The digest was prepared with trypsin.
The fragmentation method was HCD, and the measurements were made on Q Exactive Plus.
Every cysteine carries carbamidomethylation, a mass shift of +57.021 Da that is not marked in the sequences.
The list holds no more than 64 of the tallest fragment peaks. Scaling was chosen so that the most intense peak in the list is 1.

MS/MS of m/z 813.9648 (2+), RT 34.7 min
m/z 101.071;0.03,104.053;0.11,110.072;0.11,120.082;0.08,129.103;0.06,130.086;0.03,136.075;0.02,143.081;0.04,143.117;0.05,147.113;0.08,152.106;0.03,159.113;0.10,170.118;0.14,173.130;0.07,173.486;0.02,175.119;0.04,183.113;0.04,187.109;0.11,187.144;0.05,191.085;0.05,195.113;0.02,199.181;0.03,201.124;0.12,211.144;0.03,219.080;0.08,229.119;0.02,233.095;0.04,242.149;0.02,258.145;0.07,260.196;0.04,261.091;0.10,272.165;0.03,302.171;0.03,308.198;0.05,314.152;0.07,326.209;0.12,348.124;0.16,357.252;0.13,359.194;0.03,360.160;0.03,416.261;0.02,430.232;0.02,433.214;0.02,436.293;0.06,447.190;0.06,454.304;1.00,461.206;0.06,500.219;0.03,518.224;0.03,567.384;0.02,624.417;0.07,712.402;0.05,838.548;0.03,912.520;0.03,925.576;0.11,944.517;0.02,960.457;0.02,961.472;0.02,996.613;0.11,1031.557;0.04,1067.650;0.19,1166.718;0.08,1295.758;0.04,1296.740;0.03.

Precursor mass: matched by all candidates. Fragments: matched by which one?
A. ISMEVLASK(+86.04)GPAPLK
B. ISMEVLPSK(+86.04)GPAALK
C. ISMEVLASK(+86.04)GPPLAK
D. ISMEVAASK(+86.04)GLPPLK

Which one? D, ISMEVAASK(+86.04)GLPPLK.

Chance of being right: 90%
Assigned peaks: 147.11 -> y1, 260.20 -> y2, 357.25 -> y3, 454.30 -> y4, 567.38 -> y5, 624.42 -> y6, 838.55 -> y7, 925.58 -> y8, 996.61 -> y9, 1067.65 -> y10, 1166.72 -> y11, 1295.76 -> y12, 201.12 -> b2, 461.21 -> b4, 129.10 -> y1-18, 130.09 -> y1-17, 436.29 -> y4-18, 183.11 -> b2-18, 314.15 -> b3-18, 173.13 -> a2, 433.21 -> a4, 143.08 -> int AA, 191.09 -> int SM-28, 195.11 -> int PP, 211.14 -> int LP, 219.08 -> int SM, 229.12 -> int EV, 233.10 -> int ME-28, 242.15 -> int VAA, 261.09 -> int ME, 302.17 -> int SK(+86.04), 308.20 -> int LPP, 348.12 -> int SME, 359.19 -> int SK(+86.04)G, 360.16 -> int MEV, 430.23 -> int ASK(+86.04)G, 447.19 -> int SMEV, 104.05 -> Imm-M